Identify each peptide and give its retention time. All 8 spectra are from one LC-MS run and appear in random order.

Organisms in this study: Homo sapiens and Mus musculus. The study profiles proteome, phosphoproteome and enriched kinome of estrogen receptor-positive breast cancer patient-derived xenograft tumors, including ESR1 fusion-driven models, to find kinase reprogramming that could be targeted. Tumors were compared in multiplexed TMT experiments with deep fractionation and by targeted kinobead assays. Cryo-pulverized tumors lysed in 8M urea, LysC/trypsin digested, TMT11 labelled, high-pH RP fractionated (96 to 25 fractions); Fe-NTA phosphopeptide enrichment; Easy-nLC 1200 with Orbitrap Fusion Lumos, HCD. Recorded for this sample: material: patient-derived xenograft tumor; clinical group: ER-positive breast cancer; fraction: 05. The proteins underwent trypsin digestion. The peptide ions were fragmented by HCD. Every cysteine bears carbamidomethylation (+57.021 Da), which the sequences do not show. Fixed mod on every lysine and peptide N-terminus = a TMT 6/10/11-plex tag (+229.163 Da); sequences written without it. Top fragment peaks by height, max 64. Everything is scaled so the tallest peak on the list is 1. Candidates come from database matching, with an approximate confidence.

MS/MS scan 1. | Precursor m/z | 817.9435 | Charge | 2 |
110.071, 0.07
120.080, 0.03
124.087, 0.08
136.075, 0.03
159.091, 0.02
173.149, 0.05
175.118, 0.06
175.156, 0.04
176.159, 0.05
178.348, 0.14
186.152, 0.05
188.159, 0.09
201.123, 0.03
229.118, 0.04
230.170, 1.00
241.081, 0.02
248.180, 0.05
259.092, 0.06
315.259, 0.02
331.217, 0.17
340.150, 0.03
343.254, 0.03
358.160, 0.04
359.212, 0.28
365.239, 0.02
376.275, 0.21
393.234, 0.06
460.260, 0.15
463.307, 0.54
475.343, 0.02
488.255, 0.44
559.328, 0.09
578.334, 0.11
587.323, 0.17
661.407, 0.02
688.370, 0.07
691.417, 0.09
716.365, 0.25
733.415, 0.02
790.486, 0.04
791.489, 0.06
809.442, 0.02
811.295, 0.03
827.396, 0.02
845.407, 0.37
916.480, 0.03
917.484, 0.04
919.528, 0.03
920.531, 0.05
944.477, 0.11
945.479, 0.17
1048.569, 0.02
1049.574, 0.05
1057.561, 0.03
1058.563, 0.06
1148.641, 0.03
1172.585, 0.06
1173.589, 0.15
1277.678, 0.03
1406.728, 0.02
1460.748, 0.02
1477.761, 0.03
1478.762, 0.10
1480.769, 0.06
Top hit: EEVEEVLDSK (confidence 99%)
Fragment assignments: 230.170: cleaved tag; 463.307: y2+; 488.255: b2+; 845.407: b5+; 359.212: b1+; 716.365: b4+; 376.275: y1+; 331.217: a1+; 587.323: b3+; 944.477: b6+; 578.334: y3+; 691.417: y4+; 559.328: a3+; 688.370: a4+; 1172.585: b8+; 259.092: internal EE; 358.160: internal EVE; 790.486: y5+; 229.118: internal EV; 919.528: y6+; 201.123: internal EV-CO; 916.480: a6+; 1057.561: b7+; 340.150: internal EVE-H2O; 1048.569: y7+; 241.081: internal EE-H2O; 827.396: b5-H2O+
Retention time: 64.3 min

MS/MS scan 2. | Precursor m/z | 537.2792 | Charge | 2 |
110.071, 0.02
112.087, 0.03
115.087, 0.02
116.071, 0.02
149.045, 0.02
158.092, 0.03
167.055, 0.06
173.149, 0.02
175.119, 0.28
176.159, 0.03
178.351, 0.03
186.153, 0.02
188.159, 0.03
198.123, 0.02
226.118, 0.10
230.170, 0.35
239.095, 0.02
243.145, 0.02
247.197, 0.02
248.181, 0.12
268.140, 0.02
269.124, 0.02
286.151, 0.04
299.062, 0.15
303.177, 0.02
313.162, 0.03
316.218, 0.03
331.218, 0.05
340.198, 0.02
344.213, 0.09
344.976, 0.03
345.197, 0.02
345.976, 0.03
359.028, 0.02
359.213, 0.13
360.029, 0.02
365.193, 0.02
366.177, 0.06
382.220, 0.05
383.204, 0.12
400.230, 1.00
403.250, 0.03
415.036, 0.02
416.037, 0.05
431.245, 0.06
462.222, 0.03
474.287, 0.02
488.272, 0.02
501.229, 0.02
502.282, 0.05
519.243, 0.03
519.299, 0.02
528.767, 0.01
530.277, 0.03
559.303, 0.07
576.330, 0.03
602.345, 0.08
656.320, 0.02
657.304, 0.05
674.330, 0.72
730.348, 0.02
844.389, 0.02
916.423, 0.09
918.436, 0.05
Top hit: NSAGDPQR (confidence 99%)
Fragment assignments: 400.230: y3+; 674.330: b5+; 230.170: cleaved tag; 175.119: y1+; 383.204: y3-NH3+; 226.118: internal PQ; 344.213: b1+; 559.303: b4+; 431.245: b2+; 502.282: b3+; 382.220: y3-H2O+; 657.304: b5-NH3+; 286.151: y2-NH3+; 158.092: y1-NH3+; 316.218: a1+; 112.087: R-NH3 immonium; 403.250: a2+; 656.320: b5-H2O+; 730.348: y7+; 198.123: internal PQ-CO; 474.287: a3+; 303.177: y2+; 528.767: precursor-NH3++
Retention time: 19.0 min

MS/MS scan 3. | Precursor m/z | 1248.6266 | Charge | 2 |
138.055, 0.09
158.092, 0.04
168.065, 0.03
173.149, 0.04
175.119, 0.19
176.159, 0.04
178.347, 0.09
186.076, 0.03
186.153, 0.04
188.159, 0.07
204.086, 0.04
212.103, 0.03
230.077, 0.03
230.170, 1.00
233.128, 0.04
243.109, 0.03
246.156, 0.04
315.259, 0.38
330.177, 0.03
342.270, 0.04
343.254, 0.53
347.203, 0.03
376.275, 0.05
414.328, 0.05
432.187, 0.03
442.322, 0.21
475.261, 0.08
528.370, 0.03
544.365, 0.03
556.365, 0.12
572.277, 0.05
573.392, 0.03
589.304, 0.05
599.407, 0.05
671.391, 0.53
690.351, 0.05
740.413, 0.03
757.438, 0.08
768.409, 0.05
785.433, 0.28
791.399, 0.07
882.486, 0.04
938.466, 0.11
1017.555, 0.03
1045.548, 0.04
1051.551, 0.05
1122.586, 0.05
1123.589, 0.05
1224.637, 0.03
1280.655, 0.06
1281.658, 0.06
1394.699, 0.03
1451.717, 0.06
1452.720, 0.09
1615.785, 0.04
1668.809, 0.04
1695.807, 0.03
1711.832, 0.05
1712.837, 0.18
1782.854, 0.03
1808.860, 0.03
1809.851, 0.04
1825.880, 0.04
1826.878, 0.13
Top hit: IVNDNPYGNGTAIFTTNGATAR (confidence 90%)
Fragment assignments: 230.170: cleaved tag; 671.391: b4+; 343.254: b1+; 315.259: a1+; 785.433: b5+; 442.322: b2+; 175.119: y1+; 556.365: b3+; 938.466: y9+; 1452.720: y15+ isotope; 757.438: a5+; 475.261: y5+; 791.399: y8+; 1281.658: y13+ isotope; 1280.655: y13+; 1451.717: y15+; 572.277: y6-NH3+; 690.351: y7+; 768.409: b5-NH3+; 1123.589: y11+ isotope; 414.328: a2+; 1122.586: y11+; 589.304: y6+; 1711.832: y17+; 1051.551: y10+; 1809.851: y18-NH3+ isotope; 882.486: b6+; 158.092: y1-NH3+; 246.156: y2+; 1825.880: y18+; 1045.548: b7+; 1394.699: y14+; 528.370: a3+; 212.103: internal NP; 1017.555: a7+; 230.077: internal ND; 1808.860: y18-NH3+; 347.203: y3+; 330.177: y3-NH3+; 243.109: internal NGA; 432.187: internal NPYG
Retention time: 69.4 min

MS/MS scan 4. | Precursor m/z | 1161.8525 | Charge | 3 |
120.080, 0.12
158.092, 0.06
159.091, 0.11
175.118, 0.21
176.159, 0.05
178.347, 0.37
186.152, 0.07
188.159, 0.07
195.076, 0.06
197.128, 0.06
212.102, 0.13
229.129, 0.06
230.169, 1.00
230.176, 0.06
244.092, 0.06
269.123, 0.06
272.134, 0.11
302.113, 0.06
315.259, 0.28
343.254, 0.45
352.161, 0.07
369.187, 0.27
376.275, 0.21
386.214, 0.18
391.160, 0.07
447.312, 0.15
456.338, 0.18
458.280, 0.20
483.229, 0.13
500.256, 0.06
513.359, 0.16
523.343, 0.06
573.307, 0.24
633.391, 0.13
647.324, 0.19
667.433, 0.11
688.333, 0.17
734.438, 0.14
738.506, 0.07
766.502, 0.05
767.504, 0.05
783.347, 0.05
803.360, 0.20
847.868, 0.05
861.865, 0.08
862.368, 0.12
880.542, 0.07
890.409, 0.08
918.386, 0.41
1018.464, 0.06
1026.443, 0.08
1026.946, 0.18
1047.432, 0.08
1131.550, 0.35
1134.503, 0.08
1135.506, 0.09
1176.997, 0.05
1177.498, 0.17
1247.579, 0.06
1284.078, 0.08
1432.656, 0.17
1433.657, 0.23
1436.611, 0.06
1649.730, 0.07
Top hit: IDDDDDERENFEITDWDLQNEFNPNR (confidence 99%)
Fragment assignments: 230.169: cleaved tag; 343.254: b1+; 918.386: b6+; 1131.550: y9+; 315.259: a1+; 369.187: y3-NH3+; 573.307: b3+; 1433.657: y11+ isotope; 175.118: y1+; 458.280: b2+; 803.360: b5+; 647.324: y5+; 1026.946: b15++ isotope; 386.214: y3+; 688.333: b4+; 1432.656: y11+; 212.102: internal NP; 483.229: y4-NH3+; 120.080: F immonium; 862.368: b12++ isotope; 159.091: W immonium; 272.134: y2-NH3+; 890.409: y7+; 861.865: b12++; 1026.443: b15++; 1047.432: b7+; 391.160: internal ENF; 244.092: internal EN; 1018.464: y8+; 302.113: internal DW; 500.256: y4+; 158.092: y1-NH3+; 1176.997: b17++
Further peaks fit a co-eluting peptide: LLGPGVNYSGCQITWAK (2+), giving 376.275: y1+; 447.312: y2+; 456.338: b2+; 513.359: b3+; 633.391: y3+; 667.433: b5+; 734.438: y4+; 766.502: b6+; 880.542: b7+
Retention time: 85.8 min

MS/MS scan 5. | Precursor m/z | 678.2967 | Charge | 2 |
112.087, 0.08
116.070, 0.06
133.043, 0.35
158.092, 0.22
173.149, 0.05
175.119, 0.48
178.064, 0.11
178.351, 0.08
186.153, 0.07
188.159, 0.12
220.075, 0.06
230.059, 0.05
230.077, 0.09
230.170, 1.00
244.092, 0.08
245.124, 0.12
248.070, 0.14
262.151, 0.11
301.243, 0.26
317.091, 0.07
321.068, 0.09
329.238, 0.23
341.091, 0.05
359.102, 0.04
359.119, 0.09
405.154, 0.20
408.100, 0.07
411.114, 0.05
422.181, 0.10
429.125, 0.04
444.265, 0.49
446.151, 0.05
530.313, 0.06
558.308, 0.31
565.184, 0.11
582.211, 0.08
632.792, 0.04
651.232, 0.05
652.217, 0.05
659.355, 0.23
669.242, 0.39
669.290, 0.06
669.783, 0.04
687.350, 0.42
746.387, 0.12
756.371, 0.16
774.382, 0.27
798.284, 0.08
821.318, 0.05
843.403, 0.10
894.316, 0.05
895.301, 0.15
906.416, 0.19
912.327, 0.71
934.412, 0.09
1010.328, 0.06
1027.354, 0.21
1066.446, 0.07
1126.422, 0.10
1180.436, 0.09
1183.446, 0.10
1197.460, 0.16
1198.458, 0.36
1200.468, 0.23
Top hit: VDNESCCSR (confidence 99%)
Fragment assignments: 230.170: cleaved tag; 912.327: y7+; 444.265: b2+; 175.119: y1+; 687.350: b4+; 669.242: y5+; 133.043: C(cam) immonium; 558.308: b3+; 774.382: b5+; 301.243: a1+; 659.355: a4+; 329.238: b1+; 158.092: y1-NH3+; 1027.354: y8+; 405.154: y3-NH3+; 906.416: a6+; 756.371: b5-H2O+; 895.301: y7-NH3+; 248.070: internal SC; 245.124: y2-NH3+; 746.387: a5+; 262.151: y2+; 565.184: y4-NH3+; 422.181: y3+; 359.119: internal DNE; 321.068: internal CC; 934.412: b6+; 230.077: internal DN; 582.211: y4+; 798.284: y6+; 244.092: internal NE; 112.087: R-NH3 immonium; 408.100: internal SCC; 220.075: internal SC-CO; 1010.328: y8-NH3+; 530.313: a3+; 669.290: precursor-H2O++; 894.316: y7-H2O+; 651.232: y5-H2O+; 652.217: y5-NH3+; 230.059: internal SC-H2O; 446.151: internal DNES; 669.783: precursor-NH3++
Retention time: 22.7 min

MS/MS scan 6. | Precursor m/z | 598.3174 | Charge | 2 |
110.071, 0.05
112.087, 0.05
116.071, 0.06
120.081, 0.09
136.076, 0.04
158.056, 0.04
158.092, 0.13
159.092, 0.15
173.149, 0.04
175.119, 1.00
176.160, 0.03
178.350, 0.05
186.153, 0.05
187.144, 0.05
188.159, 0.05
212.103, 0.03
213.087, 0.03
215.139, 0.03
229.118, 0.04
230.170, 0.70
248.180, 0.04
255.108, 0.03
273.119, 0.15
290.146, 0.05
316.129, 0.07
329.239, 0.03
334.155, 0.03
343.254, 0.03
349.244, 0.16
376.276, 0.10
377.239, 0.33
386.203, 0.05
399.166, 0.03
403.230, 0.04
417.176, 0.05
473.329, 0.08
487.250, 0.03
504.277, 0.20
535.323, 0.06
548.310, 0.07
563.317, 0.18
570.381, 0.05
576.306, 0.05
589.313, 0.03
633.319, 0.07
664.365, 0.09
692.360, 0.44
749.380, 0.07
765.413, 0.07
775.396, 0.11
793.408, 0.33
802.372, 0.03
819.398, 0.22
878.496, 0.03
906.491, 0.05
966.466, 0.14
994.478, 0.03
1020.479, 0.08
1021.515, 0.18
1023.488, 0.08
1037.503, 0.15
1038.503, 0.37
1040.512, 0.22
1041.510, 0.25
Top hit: FWETLDR (confidence 99%)
Fragment assignments: 175.119: y1+; 230.170: cleaved tag; 692.360: b3+; 377.239: b1+; 793.408: b4+; 819.398: y6+; 504.277: y4+; 563.317: b2+; 1021.515: b6+; 349.244: a1+; 273.119: y2-NH3+; 159.092: W immonium; 158.092: y1-NH3+; 775.396: b4-H2O+; 664.365: a3+; 120.081: F immonium; 765.413: a4+; 316.129: internal WE; 633.319: y5+; 535.323: a2+; 417.176: internal WET; 290.146: y2+; 386.203: y3-NH3+; 906.491: b5+; 112.087: R-NH3 immonium; 187.144: internal TL-CO; 229.118: internal LD; 403.230: y3+; 399.166: internal WET-H2O; 487.250: y4-NH3+; 589.313: precursor-H2O++; 878.496: a5+; 802.372: y6-NH3+; 215.139: internal TL
Retention time: 69.0 min

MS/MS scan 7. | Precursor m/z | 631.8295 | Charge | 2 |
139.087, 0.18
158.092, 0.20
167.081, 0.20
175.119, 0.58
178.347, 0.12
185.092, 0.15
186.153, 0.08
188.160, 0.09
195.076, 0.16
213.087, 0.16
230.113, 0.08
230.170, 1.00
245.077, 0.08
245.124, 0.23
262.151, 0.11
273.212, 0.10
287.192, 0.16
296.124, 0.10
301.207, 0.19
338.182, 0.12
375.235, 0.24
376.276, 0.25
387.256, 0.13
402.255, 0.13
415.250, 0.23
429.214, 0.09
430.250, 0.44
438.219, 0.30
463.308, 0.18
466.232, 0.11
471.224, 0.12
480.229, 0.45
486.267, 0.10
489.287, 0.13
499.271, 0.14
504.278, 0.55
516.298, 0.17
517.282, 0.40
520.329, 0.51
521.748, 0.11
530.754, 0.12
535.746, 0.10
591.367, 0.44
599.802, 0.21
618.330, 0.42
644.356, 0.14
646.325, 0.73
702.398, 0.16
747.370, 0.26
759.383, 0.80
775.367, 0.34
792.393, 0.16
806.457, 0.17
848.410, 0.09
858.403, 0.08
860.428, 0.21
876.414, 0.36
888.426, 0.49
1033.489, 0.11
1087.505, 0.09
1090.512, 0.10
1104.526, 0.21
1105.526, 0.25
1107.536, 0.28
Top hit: GQTQDEISR (confidence 99%)
Fragment assignments: 230.170: cleaved tag; 759.383: b5+; 175.119: y1+; 504.278: y4+; 888.426: b6+; 480.229: y8-NH3++; 747.370: y6+; 375.235: y3+; 245.124: y2-NH3+; 415.250: b2+; 860.428: a6+; 158.092: y1-NH3+; 516.298: b3+; 287.192: b1+; 644.356: b4+; 499.271: b3-NH3+; 387.256: a2+; 262.151: y2+; 486.267: y4-H2O+; 848.410: y7+
Retention time: 24.6 min

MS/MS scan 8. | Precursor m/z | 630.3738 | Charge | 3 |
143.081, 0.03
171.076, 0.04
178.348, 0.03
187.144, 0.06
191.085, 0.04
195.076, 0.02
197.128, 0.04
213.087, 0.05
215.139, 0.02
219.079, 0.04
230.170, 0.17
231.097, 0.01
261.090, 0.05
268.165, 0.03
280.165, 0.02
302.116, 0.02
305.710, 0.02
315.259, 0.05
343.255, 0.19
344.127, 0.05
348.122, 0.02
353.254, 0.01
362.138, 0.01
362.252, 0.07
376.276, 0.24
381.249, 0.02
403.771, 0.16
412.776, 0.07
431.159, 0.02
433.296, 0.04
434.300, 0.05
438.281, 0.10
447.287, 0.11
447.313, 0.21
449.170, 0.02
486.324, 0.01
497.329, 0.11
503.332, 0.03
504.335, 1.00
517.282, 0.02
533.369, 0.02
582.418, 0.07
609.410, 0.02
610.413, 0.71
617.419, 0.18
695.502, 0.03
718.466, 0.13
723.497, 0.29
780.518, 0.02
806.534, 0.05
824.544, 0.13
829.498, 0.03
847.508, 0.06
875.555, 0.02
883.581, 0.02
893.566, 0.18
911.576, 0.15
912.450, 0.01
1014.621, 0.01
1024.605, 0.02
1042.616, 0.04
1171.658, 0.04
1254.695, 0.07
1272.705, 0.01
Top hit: LPGLITSMETIGAK (confidence 99%)
Fragment assignments: 504.335: y3+; 610.413: b4+; 723.497: b5+; 376.276: y1+; 447.313: y2+; 343.255: b1+; 893.566: b7-H2O+; 617.419: y4+; 230.170: cleaved tag; 911.576: b7+; 824.544: b6+; 718.466: y5+; 497.329: b3+; 582.418: a4+; 1254.695: b10-H2O+; 187.144: internal IT-CO; 847.508: y6+; 213.087: internal ET-H2O; 344.127: internal MET-H2O; 806.534: b6-H2O+; 261.090: internal ME; 315.259: a1+; 1042.616: b8+; 191.085: internal SM-CO; 197.128: internal IT-H2O; 1171.658: b9+; 219.079: internal SM; 695.502: a5+; 268.165: internal PGL; 829.498: y6-H2O+; 1024.605: b8-H2O+; 215.139: internal IT; 883.581: a7+; 381.249: internal PGLI; 348.122: internal SME; 449.170: internal TSME; 1272.705: b10+; 231.097: internal ET; 1014.621: a8+; 362.138: internal MET; 486.324: y3-H2O+
Retention time: 98.1 min